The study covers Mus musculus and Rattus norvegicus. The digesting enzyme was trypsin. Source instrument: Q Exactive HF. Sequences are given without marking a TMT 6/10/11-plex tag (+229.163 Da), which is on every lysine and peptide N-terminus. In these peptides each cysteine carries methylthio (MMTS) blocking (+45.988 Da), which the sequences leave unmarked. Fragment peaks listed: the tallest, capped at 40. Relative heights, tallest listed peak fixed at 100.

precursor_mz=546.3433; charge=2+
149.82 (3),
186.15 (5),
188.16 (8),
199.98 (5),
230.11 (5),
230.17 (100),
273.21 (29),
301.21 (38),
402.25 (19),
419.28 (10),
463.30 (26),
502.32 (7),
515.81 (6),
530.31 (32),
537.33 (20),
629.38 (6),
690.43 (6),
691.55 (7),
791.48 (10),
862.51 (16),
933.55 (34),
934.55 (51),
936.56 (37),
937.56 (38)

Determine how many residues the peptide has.
7 residues in total.

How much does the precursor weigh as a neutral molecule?
1090.672 Da = 2 × (m/z − 1.00728).

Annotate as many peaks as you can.
463.30 → y2
690.43 → y5
791.48 → y6
301.21 → b1
402.25 → b2
530.31 → b4
629.38 → b5
273.21 → a1
502.32 → a4
537.33 → precursor-H2O²⁺
230.11 → internal TAG
230.17 → whole tag

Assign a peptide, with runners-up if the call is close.
ATAGVSK, secure, 98%

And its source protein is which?
Oviduct-specific glycoprotein (Ovgp1, Q62010, Mus musculus), residues 530 to 536.